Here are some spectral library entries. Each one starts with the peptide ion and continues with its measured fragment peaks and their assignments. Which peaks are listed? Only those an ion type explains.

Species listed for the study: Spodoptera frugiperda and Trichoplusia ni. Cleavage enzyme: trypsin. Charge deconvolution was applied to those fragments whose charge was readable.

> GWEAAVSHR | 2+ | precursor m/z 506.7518
175.119 | 152 y1
216.113 | 379 a2
244.108 | 713 b2
373.152 | 85 b3
376.196 | 64 y7-H2O++
399.211 | 225 y3
498.280 | 303 y4
515.225 | 52 b5
569.316 | 377 y5
640.352 | 896 y6
751.383 | 56 y7-H2O
769.396 | 1000 y7
P(correct): 0.99

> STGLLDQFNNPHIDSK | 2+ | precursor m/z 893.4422
129.102 | 39 y1-H2O
143.118 | 39 GL-CO internal
147.113 | 59 y1
161.092 | 46 a2
171.076 | 112 b2-H2O
171.114 | 27 GL internal
189.087 | 55 b2
207.125 | 40 PH-CO internal
216.133 | 33 y2-H2O
228.098 | 516 b3-H2O
234.145 | 304 y2
235.119 | 151 PH internal
246.109 | 457 b3
331.199 | 374 a4
341.182 | 121 b4-H2O
348.203 | 39 PHI internal
349.172 | 298 y3
359.191 | 306 b4
399.221 | 39 GLLD internal
444.285 | 53 a5
454.269 | 38 b5-H2O
462.256 | 153 y4
472.279 | 43 b5
569.292 | 40 b6-H2O
599.318 | 175 y5
678.358 | 82 y6-H2O
696.368 | 1000 y6
810.407 | 178 y7
924.458 | 177 y8
1054.506 | 51 y9-NH3
1071.520 | 568 y9
1182.561 | 278 y10-NH3
1199.580 | 242 y10
1297.595 | 214 y11-NH3
1314.616 | 416 y11
1315.610 | 505 y11 iso1
1427.683 | 429 y12
P(correct): 0.99

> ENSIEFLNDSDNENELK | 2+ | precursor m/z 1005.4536
129.102 | 124 y1-H2O
147.113 | 131 y1
226.081 | 192 b2-H2O
244.092 | 349 b2
313.115 | 733 b3-H2O
331.126 | 229 b3
426.200 | 198 b4-H2O
503.283 | 173 y4
948.423 | 568 y8
996.441 | 219 precursor-H2O++
1177.496 | 824 y10
1290.565 | 485 y11
1437.644 | 1000 y12
1566.710 | 257 y13
P(correct): 0.99